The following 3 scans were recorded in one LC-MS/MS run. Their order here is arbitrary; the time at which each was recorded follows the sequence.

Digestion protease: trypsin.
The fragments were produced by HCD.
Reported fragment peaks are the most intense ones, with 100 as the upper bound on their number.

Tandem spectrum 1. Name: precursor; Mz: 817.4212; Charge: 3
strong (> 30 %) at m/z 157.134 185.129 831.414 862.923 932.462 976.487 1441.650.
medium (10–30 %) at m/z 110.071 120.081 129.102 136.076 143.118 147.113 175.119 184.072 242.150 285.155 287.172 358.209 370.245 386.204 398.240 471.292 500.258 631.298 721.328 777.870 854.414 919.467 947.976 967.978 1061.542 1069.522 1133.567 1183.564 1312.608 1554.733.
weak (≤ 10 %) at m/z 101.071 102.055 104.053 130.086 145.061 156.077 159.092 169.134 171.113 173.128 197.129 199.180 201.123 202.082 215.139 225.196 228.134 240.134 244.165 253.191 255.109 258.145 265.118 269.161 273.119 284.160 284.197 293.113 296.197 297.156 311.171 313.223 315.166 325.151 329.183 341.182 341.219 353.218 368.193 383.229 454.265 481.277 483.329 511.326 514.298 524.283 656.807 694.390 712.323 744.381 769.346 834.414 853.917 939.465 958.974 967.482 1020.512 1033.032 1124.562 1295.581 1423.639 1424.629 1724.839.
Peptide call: AIGSGIGGLGLIEENHTSLMNGGPR (secure)
Labelled peaks: 102.055 = Imm-E, 104.053 = Imm-M, 110.071 = Imm-H, 143.118 = int. IG-CO, 145.061 = int. GS, 157.134 = a2, 171.113 = int. IG, 173.128 = int. SL-CO, 175.119 = y1, 184.072 = int. GSG-H2O, 185.129 = b2, 201.123 = int. SL, 202.082 = int. GSG, 228.134 = int. GIG, 240.134 = int. IGS-H2O, 242.150 = b3, 258.145 = int. IGS, 284.197 = int. LGL, 285.155 = int. GIGG, 311.171 = b4-H2O, 315.166 = int. IGSG, 329.183 = b4, 341.219 = int. IGGL, 358.209 = a5, 368.193 = b5-H2O, 386.204 = b5, 481.277 = b6-H2O, 500.258 = y5, 631.298 = y6, 656.807 = y12²⁺, 712.323 = y13-H2O²⁺, 721.328 = y13²⁺, 744.381 = y7, 777.870 = y14²⁺, 831.414 = y8, 834.414 = y15²⁺, 853.917 = y16-H2O²⁺, 854.414 = y16-NH3²⁺, 862.923 = y16²⁺, 919.467 = y17²⁺, 932.462 = y9, 939.465 = y18-NH3²⁺, 947.976 = y18²⁺, 967.482 = b20-NH3²⁺, 967.978 = y19-NH3²⁺, 976.487 = y19²⁺, 1033.032 = b21²⁺, 1061.542 = b22²⁺, 1069.522 = y10, 1124.562 = y23-H2O²⁺, 1133.567 = y23²⁺, 1183.564 = y11, 1295.581 = y12-NH3, 1312.608 = y12, 1423.639 = y13-H2O, 1424.629 = y13-NH3, 1441.650 = y13, 1554.733 = y14, 1724.839 = y16
Retention time: 53.7 min

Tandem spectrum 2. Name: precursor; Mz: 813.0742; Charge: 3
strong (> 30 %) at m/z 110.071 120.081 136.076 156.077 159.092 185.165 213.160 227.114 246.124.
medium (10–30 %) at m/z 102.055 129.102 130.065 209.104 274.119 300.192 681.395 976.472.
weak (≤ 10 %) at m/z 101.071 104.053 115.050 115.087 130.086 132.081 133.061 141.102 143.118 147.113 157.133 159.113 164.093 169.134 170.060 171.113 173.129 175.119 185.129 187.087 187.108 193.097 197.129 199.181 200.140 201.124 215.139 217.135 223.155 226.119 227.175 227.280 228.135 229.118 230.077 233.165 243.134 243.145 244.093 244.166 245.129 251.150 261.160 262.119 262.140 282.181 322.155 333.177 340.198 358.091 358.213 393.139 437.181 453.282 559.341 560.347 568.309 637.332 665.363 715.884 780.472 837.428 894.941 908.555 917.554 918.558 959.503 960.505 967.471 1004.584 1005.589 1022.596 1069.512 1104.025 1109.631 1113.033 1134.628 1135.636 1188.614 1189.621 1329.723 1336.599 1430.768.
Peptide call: LVSWYDNETGYSNKVLDLIAH (secure)
Labelled peaks: 102.055 = Imm-E, 110.071 = Imm-H, 136.076 = Imm-Y, 156.077 = y1, 157.133 = int. IA-CO, 159.092 = Imm-W, 159.113 = int. VS-CO, 185.129 = int. IA, 185.165 = a2, 187.108 = int. VS, 199.181 = int. LI-CO, 201.124 = int. LD-CO, 209.104 = y2-H2O, 213.160 = b2, 227.114 = y2, 227.175 = int. LI, 229.118 = int. LD, 230.077 = int. DN, 243.145 = int. NK, 244.093 = int. NE, 246.124 = int. SW-CO, 274.119 = int. SW, 282.181 = b3-H2O, 300.192 = b3, 340.198 = y3, 393.139 = int. YDN, 437.181 = int. SWY, 453.282 = y4, 568.309 = y5, 665.363 = y12²⁺, 681.395 = y6, 715.884 = y13²⁺, 837.428 = y15²⁺, 894.941 = y16²⁺, 908.555 = y8, 967.471 = y17-H2O²⁺, 976.472 = y17²⁺, 1004.584 = y9-H2O, 1022.596 = y9, 1069.512 = y18²⁺, 1104.025 = y19-H2O²⁺, 1109.631 = y10, 1113.033 = y19²⁺, 1329.723 = y12, 1430.768 = y13
Retention time: 69.5 min

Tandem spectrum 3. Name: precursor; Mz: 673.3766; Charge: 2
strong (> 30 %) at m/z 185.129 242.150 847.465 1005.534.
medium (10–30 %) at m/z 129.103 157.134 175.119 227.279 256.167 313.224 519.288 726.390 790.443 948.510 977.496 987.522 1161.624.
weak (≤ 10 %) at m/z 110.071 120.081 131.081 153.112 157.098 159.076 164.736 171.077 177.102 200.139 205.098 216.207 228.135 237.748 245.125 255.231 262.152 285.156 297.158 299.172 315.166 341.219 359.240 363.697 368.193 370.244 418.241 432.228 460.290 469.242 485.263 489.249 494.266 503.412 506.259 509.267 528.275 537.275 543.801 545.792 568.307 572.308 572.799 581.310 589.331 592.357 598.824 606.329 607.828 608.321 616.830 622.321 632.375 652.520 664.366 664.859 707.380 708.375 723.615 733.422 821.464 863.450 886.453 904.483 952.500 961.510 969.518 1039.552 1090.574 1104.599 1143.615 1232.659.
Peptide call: IAGVGTGGTLTGVSR (secure)
Labelled peaks: 129.103 = int. GV-CO, 131.081 = int. GT-CO, 157.098 = int. GV, 157.134 = a2, 159.076 = int. GT, 175.119 = y1, 185.129 = b2, 228.135 = int. AGV, 242.150 = b3, 245.125 = y2-NH3, 262.152 = y2, 285.156 = int. AGVG, 313.224 = a4, 315.166 = int. GVGT, 341.219 = b4, 418.241 = y4, 494.266 = y11-H2O²⁺, 519.288 = y5, 543.801 = y12-H2O²⁺, 572.308 = y13-H2O²⁺, 572.799 = y13-NH3²⁺, 581.310 = y13²⁺, 607.828 = y14-H2O²⁺, 608.321 = y14-NH3²⁺, 616.830 = y14²⁺, 632.375 = y6, 664.366 = prec-H2O²⁺, 664.859 = prec-NH3²⁺, 733.422 = y7, 790.443 = y8, 847.465 = y9, 948.510 = y10, 987.522 = y11-H2O, 1005.534 = y11, 1104.599 = y12, 1143.615 = y13-H2O, 1161.624 = y13, 1232.659 = y14
Retention time: 26.7 min